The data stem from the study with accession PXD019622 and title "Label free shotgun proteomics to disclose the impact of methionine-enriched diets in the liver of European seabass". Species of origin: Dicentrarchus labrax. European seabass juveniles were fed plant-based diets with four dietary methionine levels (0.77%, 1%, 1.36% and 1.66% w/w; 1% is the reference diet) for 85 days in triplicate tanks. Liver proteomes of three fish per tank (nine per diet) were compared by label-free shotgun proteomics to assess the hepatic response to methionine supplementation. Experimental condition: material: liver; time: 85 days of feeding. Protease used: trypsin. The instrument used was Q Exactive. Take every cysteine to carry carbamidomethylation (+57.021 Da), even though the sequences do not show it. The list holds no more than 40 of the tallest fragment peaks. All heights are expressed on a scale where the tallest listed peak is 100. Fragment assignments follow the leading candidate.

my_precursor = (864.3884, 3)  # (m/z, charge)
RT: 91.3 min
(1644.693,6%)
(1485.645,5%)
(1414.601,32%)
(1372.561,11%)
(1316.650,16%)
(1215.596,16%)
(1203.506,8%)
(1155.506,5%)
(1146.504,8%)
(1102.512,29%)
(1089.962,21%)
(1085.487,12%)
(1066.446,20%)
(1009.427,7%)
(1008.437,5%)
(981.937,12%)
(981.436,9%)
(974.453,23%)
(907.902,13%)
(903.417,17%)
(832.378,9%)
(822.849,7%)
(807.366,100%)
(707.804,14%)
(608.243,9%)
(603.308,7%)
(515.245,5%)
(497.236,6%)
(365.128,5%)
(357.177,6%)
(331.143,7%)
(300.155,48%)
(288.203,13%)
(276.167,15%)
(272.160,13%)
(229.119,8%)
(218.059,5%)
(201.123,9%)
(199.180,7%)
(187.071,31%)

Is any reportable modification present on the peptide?
The answer is no.

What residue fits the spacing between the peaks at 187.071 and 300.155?
A gap of 113.084 fits leucine or isoleucine (L/I), residue mass 113.084.

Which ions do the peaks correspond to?
276.167 y2 +TR; 807.366 y7; 1009.427 y9 +SD; 1066.446 y10 +G; 1203.506 y11 +H; 1414.601 y13 +PN; 707.804 y13(2+); 1644.693 y15 +TE; 822.849 y15(2+); 907.902 y17(2+) +GL; 981.436 y18(2+) +F; 1089.962 y20(2+) +GC; 1146.504 y21(2+) +L; 187.071 b2 +GE; 300.155 b3 +I; 272.160 a3; 218.059 int(GC); 331.143 int(LGC); 365.128 int(GCF); 608.243 int(PNHGSD); 981.937 y18(2+)+i

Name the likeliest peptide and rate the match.
GEILGCFGLTEPNHGSDPSSMETR - very high, 99%

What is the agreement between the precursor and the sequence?
Error in ppm: +0.2 (calculated m/z 864.3882).

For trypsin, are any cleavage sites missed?
None.